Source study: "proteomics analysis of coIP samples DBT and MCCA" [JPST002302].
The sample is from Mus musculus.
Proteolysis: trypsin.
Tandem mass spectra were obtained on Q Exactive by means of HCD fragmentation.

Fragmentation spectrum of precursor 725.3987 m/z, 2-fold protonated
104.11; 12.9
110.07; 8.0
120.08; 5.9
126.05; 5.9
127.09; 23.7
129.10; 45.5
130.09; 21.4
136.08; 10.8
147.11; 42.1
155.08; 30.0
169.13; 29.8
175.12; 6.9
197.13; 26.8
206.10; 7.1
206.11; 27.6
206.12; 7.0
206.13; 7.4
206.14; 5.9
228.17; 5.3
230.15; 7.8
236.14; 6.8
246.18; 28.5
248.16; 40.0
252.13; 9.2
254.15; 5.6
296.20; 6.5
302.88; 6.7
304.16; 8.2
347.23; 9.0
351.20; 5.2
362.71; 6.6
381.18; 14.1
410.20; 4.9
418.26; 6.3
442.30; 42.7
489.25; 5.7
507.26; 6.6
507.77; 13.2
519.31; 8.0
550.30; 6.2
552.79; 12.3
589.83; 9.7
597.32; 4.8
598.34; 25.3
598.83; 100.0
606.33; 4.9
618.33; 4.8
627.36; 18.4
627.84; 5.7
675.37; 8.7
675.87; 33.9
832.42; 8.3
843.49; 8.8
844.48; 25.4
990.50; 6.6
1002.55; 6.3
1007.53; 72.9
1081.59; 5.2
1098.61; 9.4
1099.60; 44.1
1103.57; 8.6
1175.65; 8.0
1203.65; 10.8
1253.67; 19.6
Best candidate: VPGPPGTPQ(deam)VTAVTK (confidence 95%)
Chemical formula: C65H108N16O21 | Theoretical neutral mass: 1448.7875 Da | Precursor mass error: -3.2 ppm | Cleavages seen: 12 of 14 | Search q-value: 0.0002 | Observed mass: 1448.783 Da | Stretches of unproven order: G6-T7, P8-Q9
Interpreted peaks: 598.83 = y12++, 129.10 = y1-H2O, 1099.60 = y11, 147.11 = y1, 248.16 = y2, 675.87 = y14++, 155.08 = PG internal, 169.13 = a2, 197.13 = b2, 844.48 = y8, 127.09 = PG-CO internal, 130.09 = y1-NH3, 1253.67 = y13, 589.83 = y12-H2O++, 252.13 = PGP internal, 347.23 = y3, 1103.57 = b12, 832.42 = b9, 519.31 = y5, 230.15 = y2-H2O, 236.14 = b3-H2O, 507.26 = PGPPGT internal, 1002.55 = y10, 418.26 = y4, 550.30 = y11++, 254.15 = b3, 351.20 = b4, 1081.59 = y11-H2O, 606.33 = b7, 618.33 = y13-H2O++, 597.32 = PQ(deam)VTAV internal